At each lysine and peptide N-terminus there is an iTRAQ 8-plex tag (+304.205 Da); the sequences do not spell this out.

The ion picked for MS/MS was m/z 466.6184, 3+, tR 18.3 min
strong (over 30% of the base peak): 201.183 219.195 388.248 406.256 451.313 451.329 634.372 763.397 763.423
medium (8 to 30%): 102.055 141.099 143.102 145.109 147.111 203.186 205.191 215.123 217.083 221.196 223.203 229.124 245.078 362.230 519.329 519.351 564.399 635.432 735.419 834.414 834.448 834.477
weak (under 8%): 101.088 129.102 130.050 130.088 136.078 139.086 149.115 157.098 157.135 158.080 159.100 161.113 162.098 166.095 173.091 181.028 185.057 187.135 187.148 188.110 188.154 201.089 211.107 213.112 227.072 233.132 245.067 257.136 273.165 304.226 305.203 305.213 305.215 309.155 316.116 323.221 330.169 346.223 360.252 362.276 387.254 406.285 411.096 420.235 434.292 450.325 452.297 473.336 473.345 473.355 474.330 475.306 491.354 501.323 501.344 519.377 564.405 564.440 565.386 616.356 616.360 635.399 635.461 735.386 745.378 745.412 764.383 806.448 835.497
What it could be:
1. TLDEALK - 0.99
Mods: only the fixed ones | Chemical formula: C48[13C]14H108N14[15N]2O19 | Calculated monoisotopic mass: 1396.8387 Da | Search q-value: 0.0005 | Organism: Thermococcus eurythermalis | Neutral mass: 1396.833 Da
Ions assigned: 102.055 = immonium E | 305.213 = cleaved tag | 316.116 = int(DEA) | 406.256 = b1 | 434.292 = y1-17 | 451.313 = y1 | 491.354 = a2 | 501.344 = b2-18 | 519.351 = b2 | 564.405 = y2 | 616.360 = b3-18 | 634.372 = b3 | 635.432 = y3 | 735.419 = a4 | 745.412 = b4-18 | 763.423 = b4 | 806.448 = a5 | 834.448 = b5

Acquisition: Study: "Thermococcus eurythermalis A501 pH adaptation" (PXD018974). Sample organism: Thermococcus eurythermalis. Sample conditions: strain: A501; material: cells; medium: Thermococcales rich medium; time: mid-exponential phase; mixed conditions: pH 4, pH 7 (control), pH 9; genome: CP008887-CP008888. Enzyme: trypsin. Instrument: TripleTOF 5600.